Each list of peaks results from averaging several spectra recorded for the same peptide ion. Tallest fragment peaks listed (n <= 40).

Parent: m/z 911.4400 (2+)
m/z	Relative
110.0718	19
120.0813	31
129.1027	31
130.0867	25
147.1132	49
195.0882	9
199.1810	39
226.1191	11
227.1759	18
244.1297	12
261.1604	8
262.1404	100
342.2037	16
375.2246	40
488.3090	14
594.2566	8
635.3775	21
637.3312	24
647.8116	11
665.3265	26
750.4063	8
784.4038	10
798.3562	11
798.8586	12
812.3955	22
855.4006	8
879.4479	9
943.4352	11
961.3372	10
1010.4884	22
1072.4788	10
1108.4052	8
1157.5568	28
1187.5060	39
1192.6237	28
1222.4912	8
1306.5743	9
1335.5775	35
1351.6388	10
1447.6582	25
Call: LLDEGHFMEDFLIDK (prob. 0.99)
PTMs: none
Theoretical neutral mass: 1820.8655 Da
Explained intensity: 86%
Peak assignments: 262.1404 [y_2] | 147.1132 [y_1] | 375.2246 [y_3] | 1187.5060 [b_10] | 199.1810 [a_2] | 120.0813 [immonium F] | 129.1027 [y_1-H2O] | 1157.5568 [y_9] | 665.3265 [b_6] | 1447.6582 [b_12] | 130.0867 [y_1-NH3] | 637.3312 [a_6] | 812.3955 [b_7] | 1010.4884 [y_8] | 635.3775 [y_5] | 110.0718 [immonium H] | 227.1759 [b_2] | 342.2037 [b_3] | 488.3090 [y_4] | 798.8586 [y_13++ isotope] | 244.1297 [y_2-H2O] | 647.8116 [y_10++] | 943.4352 [b_8] | 798.3562 [y_13++] | 1072.4788 [b_9] | 784.4038 [a_7] | 1351.6388 [y_11] | 879.4479 [y_7] | 195.0882 [int. GH] | 594.2566 [b_10++] | 261.1604 [int. FL] | 750.4063 [y_6]

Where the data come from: The biological source of the sample is Escherichia coli. Note that fragmentation was by HCD.